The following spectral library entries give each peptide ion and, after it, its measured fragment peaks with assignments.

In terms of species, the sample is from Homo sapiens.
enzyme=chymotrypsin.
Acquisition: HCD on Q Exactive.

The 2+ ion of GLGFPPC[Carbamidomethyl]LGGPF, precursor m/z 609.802
120.081,35 [immonium F]
127.086,4 [internal GP-CO]
129.102,3
132.102,7
136.075,3
143.118,18 [a2]
155.081,10 [internal GP]
159.092,6
159.113,4
166.086,3 [y1]
171.113,24 [b2]
172.107,3
177.102,16 [internal GF-CO]
187.108,3
188.070,18
205.097,10 [internal GF]
213.087,5
217.134,4
226.119,3
228.134,41 [b3]
229.155,3
239.095,4
245.164,5
245.186,5
258.090,4 [internal PC[Carbamidomethyl]]
263.139,39 [y2]
268.165,3
273.159,10
299.061,3
300.169,3
302.152,4
320.160,8 [y3]
325.187,4 [internal LGGP]
329.199,5
330.179,6
347.207,26 [a4]
355.070,14
355.141,8 [internal PPC[Carbamidomethyl]]
359.169,3 [y4-H2O]
371.174,4 [internal PC[Carbamidomethyl]L]
373.188,4
375.203,5 [b4]
377.181,4 [y4]
428.196,3 [internal PC[Carbamidomethyl]LG]
440.234,5
444.261,11 [a5]
457.220,3
468.227,7 [internal PPC[Carbamidomethyl]L]
472.255,4 [b5]
485.216,5 [internal PC[Carbamidomethyl]LGG]
490.264,4 [y5]
525.249,6 [internal PPC[Carbamidomethyl]LG]
582.268,14 [internal PPC[Carbamidomethyl]LGG]
585.266,6
650.298,3 [y6]
701.346,3 [a7]
729.336,4 [b7]
747.348,22 [y7]
844.401,100 [y8]
862.359,3
928.471,4 [a10]
956.465,8 [b10]
957.447,4
973.491,3
Confidence in the match: 99%